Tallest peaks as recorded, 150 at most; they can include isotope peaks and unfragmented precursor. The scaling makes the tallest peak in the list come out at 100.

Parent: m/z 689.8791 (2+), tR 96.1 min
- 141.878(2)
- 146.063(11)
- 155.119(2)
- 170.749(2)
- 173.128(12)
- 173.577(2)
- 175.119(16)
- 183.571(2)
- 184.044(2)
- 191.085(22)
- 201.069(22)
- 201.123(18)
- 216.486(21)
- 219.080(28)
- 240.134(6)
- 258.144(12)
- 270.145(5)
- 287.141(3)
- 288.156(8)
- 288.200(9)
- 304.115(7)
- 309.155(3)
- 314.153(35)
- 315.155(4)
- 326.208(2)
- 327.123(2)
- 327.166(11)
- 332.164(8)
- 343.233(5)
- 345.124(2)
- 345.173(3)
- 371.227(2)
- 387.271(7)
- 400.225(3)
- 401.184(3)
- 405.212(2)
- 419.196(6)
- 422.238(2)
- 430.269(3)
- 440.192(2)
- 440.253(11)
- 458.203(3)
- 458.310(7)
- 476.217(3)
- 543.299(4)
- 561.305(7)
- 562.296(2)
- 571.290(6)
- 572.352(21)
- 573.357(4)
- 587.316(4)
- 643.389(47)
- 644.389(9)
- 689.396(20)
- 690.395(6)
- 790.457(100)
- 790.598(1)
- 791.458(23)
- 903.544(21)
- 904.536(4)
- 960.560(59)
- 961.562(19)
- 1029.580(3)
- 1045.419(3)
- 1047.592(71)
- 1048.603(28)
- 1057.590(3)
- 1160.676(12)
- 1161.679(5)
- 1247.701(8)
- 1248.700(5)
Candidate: MSLSGLFANAVLR, 0.99
Molecular formula: C61H103N17O17S | Calculated mass: 1377.7439 Da | Mass error: -0.2 ppm | Intensity explained: 81% | Bond coverage: 12 of 12 | Precursor neutral mass: 1377.744 Da
Ion assignments: 175.119 [y1], 288.200 [y2], 387.271 [y3], 458.310 [y4], 572.352 [y5], 643.389 [y6], 790.457 [y7], 903.544 [y8], 960.560 [y9], 1047.592 [y10], 1160.676 [y11], 1247.701 [y12], 219.080 [b2], 332.164 [b3], 419.196 [b4], 476.217 [b5], 1029.580 [y10-H2O], 201.069 [b2-H2O], 314.153 [b3-H2O], 401.184 [b4-H2O], 458.203 [b5-H2O], 571.290 [b6-H2O], 191.085 [a2], 173.128 [internal-SL-CO], 201.123 [internal-SL], 240.134 [internal-LSG-H2O], 258.144 [internal-LSG], 270.145 [internal-SLS-H2O], 288.156 [internal-SLS], 371.227 [internal-LSGL], 405.212 [internal-SGLF], 315.155 [b3-H2O isotope], 573.357 [y5 isotope], 644.389 [y6 isotope], 791.458 [y7 isotope], 961.562 [y9 isotope], 1048.603 [y10 isotope], 1161.679 [y11 isotope], 1248.700 [y12 isotope]

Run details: Sampled organism(s): Bos taurus. The sample: material: anterior pituitary; time: 21 weeks of age. Enzyme: trypsin. MS/MS on Q Exactive HF, fragmentation by HCD.